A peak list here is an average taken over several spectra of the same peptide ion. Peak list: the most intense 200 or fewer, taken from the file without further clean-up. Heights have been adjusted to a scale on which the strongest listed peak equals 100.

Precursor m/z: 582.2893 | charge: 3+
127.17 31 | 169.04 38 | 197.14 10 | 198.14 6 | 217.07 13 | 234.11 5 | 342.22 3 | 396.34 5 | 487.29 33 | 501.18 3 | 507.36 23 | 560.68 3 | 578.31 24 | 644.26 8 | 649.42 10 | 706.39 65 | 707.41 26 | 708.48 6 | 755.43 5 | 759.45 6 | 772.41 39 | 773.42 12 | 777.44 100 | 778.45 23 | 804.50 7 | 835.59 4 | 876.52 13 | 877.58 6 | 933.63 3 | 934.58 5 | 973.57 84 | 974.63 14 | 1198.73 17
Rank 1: AMSEQPQPVAGAAASTTK
P(correct): 0.99
Share of listed intensity explained: 78%
Cleavages seen: 9 of 17
Protein match: Fosmidomycin resistance protein (fsr, P52067)
Location: 2-19
Taxon: Escherichia coli
Order not shown by the fragments: A1-Q5, A14-K18
Peak assignments: 507.36 y5, 578.31 y6, 649.42 y7, 706.39 y8, 777.44 y9, 876.52 y10, 973.57 y11, 487.29 y11++, 1198.73 y13, 644.26 b6, 772.41 b7, 759.45 y9-H2O, 755.43 b7-NH3, 707.41 y8 iso1, 773.42 b7 iso1, 778.45 y9 iso1, 877.58 y10 iso1, 974.63 y11 iso1

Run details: Taxonomy: Escherichia coli. How were the ions fragmented? By HCD. Fragment tolerance: 0.5 m/z.